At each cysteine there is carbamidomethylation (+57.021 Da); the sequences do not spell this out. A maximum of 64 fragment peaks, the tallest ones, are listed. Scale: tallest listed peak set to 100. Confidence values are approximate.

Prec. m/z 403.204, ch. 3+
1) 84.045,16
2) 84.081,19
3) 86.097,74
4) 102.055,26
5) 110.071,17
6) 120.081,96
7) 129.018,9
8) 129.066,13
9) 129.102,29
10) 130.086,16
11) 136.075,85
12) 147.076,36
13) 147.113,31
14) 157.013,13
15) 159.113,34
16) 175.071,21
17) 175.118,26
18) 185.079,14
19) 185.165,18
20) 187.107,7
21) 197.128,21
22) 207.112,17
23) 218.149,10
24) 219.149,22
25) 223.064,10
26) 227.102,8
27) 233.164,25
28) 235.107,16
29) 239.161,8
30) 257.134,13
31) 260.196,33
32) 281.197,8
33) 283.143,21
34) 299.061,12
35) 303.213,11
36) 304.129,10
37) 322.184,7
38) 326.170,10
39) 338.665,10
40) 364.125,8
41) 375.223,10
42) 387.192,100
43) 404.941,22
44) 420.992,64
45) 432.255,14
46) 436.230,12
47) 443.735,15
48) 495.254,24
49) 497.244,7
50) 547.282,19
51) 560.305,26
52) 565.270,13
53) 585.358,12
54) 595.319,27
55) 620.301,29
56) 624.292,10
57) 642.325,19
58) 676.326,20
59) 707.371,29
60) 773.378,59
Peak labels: 175.118 y1 +R, 303.213 y2 +K, 432.255 y3 +E, 547.282 y4 +D, 676.326 y5 +E, 338.665 y5^2, 773.378 y6 +P, 387.192 y6^2, 443.735 y7^2 +L, 175.071 b2 +SS, 304.129 b3-H2O, 147.076 a2, 84.045 imm E-H2O, 84.081 imm K-NH3, 86.097 imm L/I, 102.055 imm E, 120.081 imm F
Hits:
  SSFLPEDEKR - 99%
Mods: none
Bond coverage: 8 of 9
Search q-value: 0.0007
Source protein: Adenosine deaminase (ADA, P00813)
Organism: Homo sapiens
Observed mass: 1206.590 Da

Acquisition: The sample under study is from Homo sapiens. Recorded for this sample: strain: MiaPaCa-2; material: cell lysate immunoprecipitate; treatment: glucose starvation; time: 24 h; extract: anti-GFP immunoprecipitation (GFP-Trap). Proteins were cut into peptides with trypsin. Precursors were fragmented using HCD; instrument: Q Exactive Plus.